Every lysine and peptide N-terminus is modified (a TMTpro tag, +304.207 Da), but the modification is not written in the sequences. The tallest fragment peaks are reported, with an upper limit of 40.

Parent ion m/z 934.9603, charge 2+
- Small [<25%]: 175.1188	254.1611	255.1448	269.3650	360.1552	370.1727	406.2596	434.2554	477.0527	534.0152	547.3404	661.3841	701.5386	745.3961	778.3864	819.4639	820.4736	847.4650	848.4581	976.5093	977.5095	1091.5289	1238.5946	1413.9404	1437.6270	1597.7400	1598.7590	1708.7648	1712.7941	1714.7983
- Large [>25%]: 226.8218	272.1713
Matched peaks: {"175.1188": "y1", "254.1611": "y2-H2O", "255.1448": "y2-NH3", "272.1713": "y2", "360.1552": "int. DFP", "370.1727": "y3-NH3", "406.2596": "a1", "434.2554": "b1", "547.3404": "b2", "661.3841": "b3", "778.3864": "y6", "819.4639": "a4", "847.4650": "b4", "976.5093": "b5", "1091.5289": "b6", "1238.5946": "b7", "1597.7400": "b10"}
Likeliest peptide: ELNWEDFPFDPR [0.99]
Modified residues: only the fixed ones
Calculated monoisotopic mass: 1867.9066 Da
Backbone bonds with an ion: 9 of 11
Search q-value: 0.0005
Source protein: Predicted exonuclease of the beta-lactamase family (Bd2036, Q6MLH4)
Residues whose order the peaks leave open: P8-D10

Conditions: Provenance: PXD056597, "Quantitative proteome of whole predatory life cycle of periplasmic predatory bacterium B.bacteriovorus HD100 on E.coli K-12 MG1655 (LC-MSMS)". The sample was obtained from Bdellovibrio bacteriovorus HD100. Recorded for this sample: strain: HD100 and K-12 MG1655; material: cell pellet; genotype: wild type; medium: Ca/HEPES buffer. Cleaved with trypsin. Mass spectrometer used: Orbitrap Fusion Lumos.